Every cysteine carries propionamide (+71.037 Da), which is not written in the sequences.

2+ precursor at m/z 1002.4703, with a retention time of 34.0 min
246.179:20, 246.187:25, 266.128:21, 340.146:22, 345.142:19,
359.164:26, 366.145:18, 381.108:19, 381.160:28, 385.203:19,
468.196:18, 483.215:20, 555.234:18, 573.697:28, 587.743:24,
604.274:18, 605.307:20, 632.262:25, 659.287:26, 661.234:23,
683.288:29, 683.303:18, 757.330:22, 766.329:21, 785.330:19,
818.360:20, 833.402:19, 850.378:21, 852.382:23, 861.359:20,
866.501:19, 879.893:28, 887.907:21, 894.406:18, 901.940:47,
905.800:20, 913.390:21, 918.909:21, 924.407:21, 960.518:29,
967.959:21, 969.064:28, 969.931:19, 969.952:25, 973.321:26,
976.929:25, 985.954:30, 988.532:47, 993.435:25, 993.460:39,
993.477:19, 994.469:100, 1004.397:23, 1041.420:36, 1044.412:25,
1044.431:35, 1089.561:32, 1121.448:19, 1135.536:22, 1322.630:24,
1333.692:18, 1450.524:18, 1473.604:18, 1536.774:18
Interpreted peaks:
m/z 246.179: y2
m/z 340.146: b3
m/z 468.196: b4
m/z 555.234: b5
m/z 683.288: b6
m/z 766.329: b7-H2O
m/z 879.893: b16²⁺
m/z 960.518: y9
m/z 993.460: p-H2O²⁺
m/z 1044.431: b9
m/z 1089.561: y10
Match: AMHQSQTMEGCSSPIVVK
Confidence: 0.90
Modifications: only the fixed ones
Elemental formula: C82H138N24O28S3
Protein match: CUGBP Elav-like family member 2 (CELF2, O95319)
Residues: 191-208
Protein's organism: Homo sapiens
Observed mass: 2002.926 Da
Order not shown by the fragments: A1-H3, T7-M8, G10-V16, V17-K18

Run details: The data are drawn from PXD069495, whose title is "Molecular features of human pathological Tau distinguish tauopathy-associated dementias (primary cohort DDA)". The biological material was derived from Homo sapiens. Experimental condition: material: cerebral cortex; clinical group: chronic traumatic encephalopathy; extract: sarkosyl-insoluble fraction. The protein sample was treated with trypsin for digestion. These spectra were measured on timsTOF Pro.